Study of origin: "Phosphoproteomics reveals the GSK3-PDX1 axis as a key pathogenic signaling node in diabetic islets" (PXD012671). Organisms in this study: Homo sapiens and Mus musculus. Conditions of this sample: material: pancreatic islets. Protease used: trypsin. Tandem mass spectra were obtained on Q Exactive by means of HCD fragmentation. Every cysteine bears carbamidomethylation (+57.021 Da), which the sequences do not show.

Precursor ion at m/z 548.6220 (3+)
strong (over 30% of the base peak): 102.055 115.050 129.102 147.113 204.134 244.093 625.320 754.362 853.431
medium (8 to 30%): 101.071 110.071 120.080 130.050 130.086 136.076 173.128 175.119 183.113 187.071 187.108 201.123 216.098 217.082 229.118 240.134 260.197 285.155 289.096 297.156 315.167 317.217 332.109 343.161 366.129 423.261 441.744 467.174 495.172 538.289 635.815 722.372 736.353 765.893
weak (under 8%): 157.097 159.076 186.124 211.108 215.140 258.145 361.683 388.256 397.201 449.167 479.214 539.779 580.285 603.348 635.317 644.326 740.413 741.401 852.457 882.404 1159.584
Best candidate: LSGVQYQQHSQALGK (99%)
Molecular formula: C71H114N22O23
Theoretical neutral mass: 1642.8427 Da
Precursor error: +0.9 ppm
From protein: Appetite-regulating hormone (GHRL, Q9UBU3)
Residues: 86-100
Organism: Homo sapiens
Precursor neutral mass: 1642.844 Da
Peak identities: 129.102 -> y1-H2O | 147.113 -> y1 | 204.134 -> y2 | 201.123 -> b2 | 183.113 -> b2-H2O | 136.076 -> imm(Y) | 173.128 -> a2 | 130.086 -> y1-NH3 | 635.815 -> y11-NH3^2+ | 110.071 -> imm(H) | 187.108 -> y2-NH3 | 101.071 -> imm(Q) | 240.134 -> b3-H2O | 317.217 -> y3 | 765.893 -> y14^2+ | 722.372 -> y13^2+ | 285.155 -> internal GVQ | 603.348 -> y6 | 635.317 -> y11-H2O^2+ | 740.413 -> y7 | 1159.584 -> y10 | 388.256 -> y4 | 186.124 -> y2-H2O | 258.145 -> b3 | 644.326 -> y11^2+